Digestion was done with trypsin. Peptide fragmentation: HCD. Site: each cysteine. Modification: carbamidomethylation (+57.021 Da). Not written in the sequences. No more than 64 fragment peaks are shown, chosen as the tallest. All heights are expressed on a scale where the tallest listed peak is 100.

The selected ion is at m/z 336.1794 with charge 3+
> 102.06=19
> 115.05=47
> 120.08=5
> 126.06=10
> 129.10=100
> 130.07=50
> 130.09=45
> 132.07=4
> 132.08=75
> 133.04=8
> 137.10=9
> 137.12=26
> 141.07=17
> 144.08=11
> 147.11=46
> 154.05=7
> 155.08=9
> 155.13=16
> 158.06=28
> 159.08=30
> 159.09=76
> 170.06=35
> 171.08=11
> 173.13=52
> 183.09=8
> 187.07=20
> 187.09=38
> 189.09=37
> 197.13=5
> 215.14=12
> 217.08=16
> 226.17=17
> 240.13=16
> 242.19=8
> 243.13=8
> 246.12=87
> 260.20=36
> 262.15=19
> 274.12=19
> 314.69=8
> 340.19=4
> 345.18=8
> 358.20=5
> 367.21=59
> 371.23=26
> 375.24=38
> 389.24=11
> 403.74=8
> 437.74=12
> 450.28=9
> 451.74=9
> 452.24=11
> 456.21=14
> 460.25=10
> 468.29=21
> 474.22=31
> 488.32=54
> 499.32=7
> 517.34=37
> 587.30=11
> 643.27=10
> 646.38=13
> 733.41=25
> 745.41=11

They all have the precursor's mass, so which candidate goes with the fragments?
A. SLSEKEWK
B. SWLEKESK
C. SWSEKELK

The answer is C.

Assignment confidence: 0.99
Fragment ions: E immonium = 102.06 | y1-H2O = 129.10 | y1-NH3 = 130.09 | y1 = 147.11 | W immonium = 159.09 | y2-H2O = 242.19 | a2 = 246.12 | y2 = 260.20 | b2 = 274.12 | y5-H2O²⁺ = 314.69 | internal-SEK = 345.18 | y6-H2O²⁺ = 358.20 | y6²⁺ = 367.21 | y3-H2O = 371.23 | y3 = 389.24 | y7-NH3²⁺ = 451.74 | y7-NH3²⁺ isotope = 452.24 | y7²⁺ = 460.25 | internal-SEKE = 474.22 | y4-H2O = 499.32 | y4 = 517.34 | y5 = 646.38 | y6 = 733.41